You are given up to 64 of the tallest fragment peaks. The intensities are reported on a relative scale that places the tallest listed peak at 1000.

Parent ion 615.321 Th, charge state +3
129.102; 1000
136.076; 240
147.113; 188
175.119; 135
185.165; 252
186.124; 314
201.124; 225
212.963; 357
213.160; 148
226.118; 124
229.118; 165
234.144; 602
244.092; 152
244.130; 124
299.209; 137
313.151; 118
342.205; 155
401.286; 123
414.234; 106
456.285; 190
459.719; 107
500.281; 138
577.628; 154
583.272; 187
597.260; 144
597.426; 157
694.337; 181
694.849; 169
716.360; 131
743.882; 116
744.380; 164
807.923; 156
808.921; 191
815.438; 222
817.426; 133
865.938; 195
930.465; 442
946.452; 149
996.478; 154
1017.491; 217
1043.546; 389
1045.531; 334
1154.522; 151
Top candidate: IDKVNEVVETNRPDSK picked at isotope +1, fairly high; alternatively IDKVN(+0.98)EVVETNRPDSK, very low
Modified residues: none
Molecular formula: C77H131N23O29
Monoisotopic mass: 1841.9483 Da
Bonds covered: 9 of 15
Source protein: 26S proteasome non-ATPase regulatory subunit 6 (PSMD6, Q3T0B2)
Species: Bos taurus
Fragment ions (best match):
129.102; 1000 = y1-H2O+
136.076; 240 = ?
147.113; 188 = y1+
175.119; 135 = ?
185.165; 252 = ?
186.124; 314 = ?
201.124; 225 = a2+
212.963; 357 = ?
213.160; 148 = ?
226.118; 124 = ?
229.118; 165 = b2+
234.144; 602 = y2+
244.092; 152 = ?
244.130; 124 = ?
299.209; 137 = ?
313.151; 118 = ?
342.205; 155 = ?
401.286; 123 = ?
414.234; 106 = ?
456.285; 190 = b4+
459.719; 107 = ?
500.281; 138 = ?
577.628; 154 = ?
583.272; 187 = ?
597.260; 144 = ?
597.426; 157 = ?
694.337; 181 = y12++
694.849; 169 = ?
716.360; 131 = y6+
743.882; 116 = y13++
744.380; 164 = y13++ 13C
807.923; 156 = y14++
808.921; 191 = ?
815.438; 222 = ?
817.426; 133 = y7+
865.938; 195 = ?
930.465; 442 = ?
946.452; 149 = y8+
996.478; 154 = ?
1017.491; 217 = ?
1043.546; 389 = ?
1045.531; 334 = y9+
1154.522; 151 = ?

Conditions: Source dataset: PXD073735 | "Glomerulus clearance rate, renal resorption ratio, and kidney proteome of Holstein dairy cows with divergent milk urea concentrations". The sample was sourced from Bos taurus. Experimental condition: strain: German Holstein; material: kidney cortex and medulla; medium: total mixed ration, 15% crude protein. Digestion protease: trypsin. Instrument | Q Exactive HF.